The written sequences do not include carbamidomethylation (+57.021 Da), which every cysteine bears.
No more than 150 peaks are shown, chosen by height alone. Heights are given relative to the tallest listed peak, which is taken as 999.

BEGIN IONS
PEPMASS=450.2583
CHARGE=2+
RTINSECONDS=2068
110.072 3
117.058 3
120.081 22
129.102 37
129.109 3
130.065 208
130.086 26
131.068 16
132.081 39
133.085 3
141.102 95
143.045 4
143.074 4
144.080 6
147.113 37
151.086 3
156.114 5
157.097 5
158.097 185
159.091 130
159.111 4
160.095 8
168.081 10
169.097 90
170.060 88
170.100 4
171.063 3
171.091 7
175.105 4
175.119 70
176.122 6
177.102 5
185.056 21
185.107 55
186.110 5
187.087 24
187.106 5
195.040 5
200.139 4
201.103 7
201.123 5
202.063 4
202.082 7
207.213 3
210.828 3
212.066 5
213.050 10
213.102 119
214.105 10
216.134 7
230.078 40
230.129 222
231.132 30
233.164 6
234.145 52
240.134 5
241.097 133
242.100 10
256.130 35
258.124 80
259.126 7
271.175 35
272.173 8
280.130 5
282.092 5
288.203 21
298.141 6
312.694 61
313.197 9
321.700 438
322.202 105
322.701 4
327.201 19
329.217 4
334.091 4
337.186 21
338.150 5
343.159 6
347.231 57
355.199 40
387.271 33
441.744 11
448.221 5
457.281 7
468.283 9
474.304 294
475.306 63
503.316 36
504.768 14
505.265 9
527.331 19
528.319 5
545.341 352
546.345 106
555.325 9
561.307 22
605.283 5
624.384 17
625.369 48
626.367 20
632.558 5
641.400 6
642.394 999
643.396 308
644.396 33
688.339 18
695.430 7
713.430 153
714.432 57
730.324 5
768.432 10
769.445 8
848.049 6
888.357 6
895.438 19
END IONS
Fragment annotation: y1 +R = 175.119 | y2 +L = 288.203 | y3 +V = 387.271 | y4 +S = 474.304 | y5 +A = 545.341 | y6 +P = 642.394 | y6++ = 321.700 | y7 +A = 713.430 | b2 +WA = 258.124 | y2-NH3 = 271.175 | y4-NH3 = 457.281 | y5-H2O = 527.331 | y5-NH3 = 528.319 | y6-H2O = 624.384 | y6-NH3 = 625.369 | y6-H2O++ = 312.694 | a2 = 230.129 | prec-NH3++ = 441.744 | int AP-CO = 141.102 | int SV-CO = 159.111 | int AP = 169.097 | int SV = 187.106 | int APA = 240.134 | int PAS = 256.130 | int PASV = 355.199 | int PASVL = 468.283 | imm(W) = 159.091 | imm(W) isotope = 160.095 | int AP isotope = 170.100 | y1 isotope = 176.122 | a2 isotope = 231.132 | b2 isotope = 259.126 | y6-H2O++ isotope = 313.197 | y6++ isotope = 322.202 | y6++ 2nd isotope = 322.701 | y4 isotope = 475.306 | y5 isotope = 546.345 | y6-NH3 isotope = 626.367 | y6 isotope = 643.396 | y6 2nd isotope = 644.396 | y7 isotope = 714.432
Interpretation: WAPASVLR (high)
Modifications: none; Precursor mass error: -0.5 ppm; Explained intensity: 72%; Cleavages seen: 7 of 7; Source protein: Ceramide transfer protein (CERT1, Q9Y5P4); Protein positions: 588-595; Organism: Homo sapiens; Order taken from the database: none

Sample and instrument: Species: Homo sapiens. Fragmentation = HCD.